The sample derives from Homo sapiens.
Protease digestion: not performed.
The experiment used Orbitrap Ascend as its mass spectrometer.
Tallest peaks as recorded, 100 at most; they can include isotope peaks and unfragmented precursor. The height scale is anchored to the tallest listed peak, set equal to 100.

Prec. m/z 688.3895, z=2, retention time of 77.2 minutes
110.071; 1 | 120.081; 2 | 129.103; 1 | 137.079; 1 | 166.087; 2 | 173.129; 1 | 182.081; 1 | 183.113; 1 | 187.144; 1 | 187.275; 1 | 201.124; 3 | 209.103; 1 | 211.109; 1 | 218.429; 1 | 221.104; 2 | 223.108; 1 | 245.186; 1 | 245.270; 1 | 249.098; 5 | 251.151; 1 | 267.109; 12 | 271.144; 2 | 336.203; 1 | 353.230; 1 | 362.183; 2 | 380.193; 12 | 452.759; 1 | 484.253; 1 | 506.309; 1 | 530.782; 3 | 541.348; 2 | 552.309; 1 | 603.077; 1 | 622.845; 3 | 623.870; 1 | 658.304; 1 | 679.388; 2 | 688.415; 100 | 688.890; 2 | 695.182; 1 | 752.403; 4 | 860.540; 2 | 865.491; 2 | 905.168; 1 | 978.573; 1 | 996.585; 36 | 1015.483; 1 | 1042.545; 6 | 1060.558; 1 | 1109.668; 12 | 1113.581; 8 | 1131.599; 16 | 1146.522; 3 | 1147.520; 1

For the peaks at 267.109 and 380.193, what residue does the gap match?
Difference 113.084, in line with leucine or isoleucine (L/I) (residue mass 113.084).

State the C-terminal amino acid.
Residue: leucine or isoleucine (L/I).

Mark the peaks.
m/z 245.186: y2
m/z 996.585: y9
m/z 1109.668: y10
m/z 623.870: y11++
m/z 267.109: b2
m/z 380.193: b3
m/z 1060.558: b9
m/z 530.782: b9++
m/z 1131.599: b10
m/z 622.845: b11++
m/z 978.573: y9-H2O
m/z 249.098: b2-H2O
m/z 362.183: b3-H2O
m/z 1042.545: b9-H2O
m/z 1113.581: b10-H2O
m/z 679.388: precursor-H2O++
m/z 251.151: int(HL)
m/z 110.071: Imm-H

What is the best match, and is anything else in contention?
EHLPARLNEALL (very high)

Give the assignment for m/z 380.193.
The peak at m/z 380.193 is b3: the first 3 residues (EHL), charge 1+.

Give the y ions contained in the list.
y2, y9, y10 and y11.

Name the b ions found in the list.
b2, b3, b9, b10 and b11.